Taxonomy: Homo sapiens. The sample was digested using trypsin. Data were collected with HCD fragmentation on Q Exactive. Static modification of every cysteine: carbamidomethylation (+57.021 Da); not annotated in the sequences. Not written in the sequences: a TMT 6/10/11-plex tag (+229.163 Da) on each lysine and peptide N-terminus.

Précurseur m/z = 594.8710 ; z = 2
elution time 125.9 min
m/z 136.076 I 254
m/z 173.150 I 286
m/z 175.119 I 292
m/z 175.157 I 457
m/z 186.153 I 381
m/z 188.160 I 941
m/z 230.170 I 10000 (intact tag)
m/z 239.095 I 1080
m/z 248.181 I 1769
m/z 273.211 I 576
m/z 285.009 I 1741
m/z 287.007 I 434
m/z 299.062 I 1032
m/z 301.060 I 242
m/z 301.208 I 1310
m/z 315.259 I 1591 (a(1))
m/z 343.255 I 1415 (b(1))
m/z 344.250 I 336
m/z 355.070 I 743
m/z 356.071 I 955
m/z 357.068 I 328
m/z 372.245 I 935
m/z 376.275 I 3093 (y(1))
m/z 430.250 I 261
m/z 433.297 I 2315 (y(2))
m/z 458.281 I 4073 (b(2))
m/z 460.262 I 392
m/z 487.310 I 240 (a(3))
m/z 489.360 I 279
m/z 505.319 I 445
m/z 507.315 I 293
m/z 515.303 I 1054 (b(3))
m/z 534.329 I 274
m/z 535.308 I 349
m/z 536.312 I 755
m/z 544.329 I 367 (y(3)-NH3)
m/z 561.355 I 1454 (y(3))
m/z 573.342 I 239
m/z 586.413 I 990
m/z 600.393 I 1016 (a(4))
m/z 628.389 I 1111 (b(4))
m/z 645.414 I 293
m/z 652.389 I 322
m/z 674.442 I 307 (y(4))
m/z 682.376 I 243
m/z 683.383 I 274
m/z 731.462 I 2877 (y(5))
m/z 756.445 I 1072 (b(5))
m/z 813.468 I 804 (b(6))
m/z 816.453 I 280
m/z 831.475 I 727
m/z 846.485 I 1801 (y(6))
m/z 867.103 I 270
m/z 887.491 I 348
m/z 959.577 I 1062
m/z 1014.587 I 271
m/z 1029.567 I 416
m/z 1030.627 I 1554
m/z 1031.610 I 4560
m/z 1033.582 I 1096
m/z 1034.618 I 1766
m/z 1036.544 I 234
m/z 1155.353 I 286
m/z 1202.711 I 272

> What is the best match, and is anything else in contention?
1. LDGLQGK 99%